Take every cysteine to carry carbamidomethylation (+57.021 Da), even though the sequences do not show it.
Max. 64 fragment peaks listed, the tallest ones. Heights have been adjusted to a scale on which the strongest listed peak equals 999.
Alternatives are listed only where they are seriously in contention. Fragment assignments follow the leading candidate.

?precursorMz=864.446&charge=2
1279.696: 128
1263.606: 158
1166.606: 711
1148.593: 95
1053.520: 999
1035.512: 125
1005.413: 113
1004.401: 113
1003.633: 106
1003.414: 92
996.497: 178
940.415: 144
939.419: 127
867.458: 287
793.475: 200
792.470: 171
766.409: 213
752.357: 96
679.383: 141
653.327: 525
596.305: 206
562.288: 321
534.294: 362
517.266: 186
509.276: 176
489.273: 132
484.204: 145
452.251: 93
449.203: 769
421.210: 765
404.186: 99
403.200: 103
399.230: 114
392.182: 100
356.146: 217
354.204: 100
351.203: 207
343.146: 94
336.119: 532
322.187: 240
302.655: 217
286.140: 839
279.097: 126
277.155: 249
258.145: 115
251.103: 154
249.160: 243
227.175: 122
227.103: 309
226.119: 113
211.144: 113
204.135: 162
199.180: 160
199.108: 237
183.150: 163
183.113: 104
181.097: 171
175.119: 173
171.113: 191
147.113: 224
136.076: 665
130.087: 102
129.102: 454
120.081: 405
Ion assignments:
- imm. F, 120.08
- y1-H2O, 129.10
- y1-NH3, 130.09
- imm. Y, 136.08
- y1, 147.11
- b2, 171.11
- int(II-CO), 199.18
- y2, 204.14
- int(II), 227.18
- int(YI-CO), 249.16
- int(DY-CO), 251.10
- a3, 258.15
- int(YI), 277.16
- int(DY), 279.10
- b3, 286.14
- int(GDY), 336.12
- y3, 351.20
- int(DYI), 392.18
- a4, 421.21
- b4, 449.20
- y4, 452.25
- y5, 509.28
- a5, 534.29
- b5, 562.29
- y6, 596.31
- y7, 653.33
- y8, 766.41
- y9, 867.46
- y10, 996.50
- y11-H2O, 1035.51
- y11, 1053.52
- y12-H2O, 1148.59
- y12, 1166.61
- y13, 1279.70
Top hit: IGDYIIGETLGSGTFGK
ID confidence: 99%
Not ruled out: none
Molecular formula: C78H122N18O26
Theoretical neutral mass: 1726.8778 Da
Share of listed intensity explained: 71%
Backbone bonds with an ion: 15 of 16
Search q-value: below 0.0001

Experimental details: The sample was taken from Echinococcus multilocularis. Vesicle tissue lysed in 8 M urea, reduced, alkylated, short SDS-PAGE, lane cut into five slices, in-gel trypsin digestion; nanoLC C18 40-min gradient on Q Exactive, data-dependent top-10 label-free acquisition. Sample conditions: material: metacestode vesicle tissue; method: nanoLC C18, Q Exactive, data-dependent label-free. Proteins were proteolysed with trypsin. Fragmentation mode: HCD.